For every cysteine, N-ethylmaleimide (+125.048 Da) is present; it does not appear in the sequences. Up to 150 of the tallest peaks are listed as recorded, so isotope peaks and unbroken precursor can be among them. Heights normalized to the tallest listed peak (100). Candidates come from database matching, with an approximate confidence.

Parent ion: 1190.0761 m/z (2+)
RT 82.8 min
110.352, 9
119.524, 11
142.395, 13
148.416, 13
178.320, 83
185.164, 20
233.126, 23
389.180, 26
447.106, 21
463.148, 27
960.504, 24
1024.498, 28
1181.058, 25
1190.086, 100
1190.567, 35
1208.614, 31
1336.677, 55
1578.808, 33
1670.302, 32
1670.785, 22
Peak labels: 1336.68 y14, 1578.81 y16, 1208.61 y12, 1024.50 y10, 463.15 b4, 1181.06 precursor-H2O^2
Candidate: GEEM[Oxidation]PLQELGAALNQGYSGTLGK (low)
Neutral mass: 2378.138 Da

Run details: Species listed for the study: Yarrowia lipolytica and Rhodotorula toruloides. Sample details: strain: IFO0880; material: cells; method: label-free data-dependent acquisition, Orbitrap Fusion Lumos. Digested with trypsin. Fragmentation used: HCD.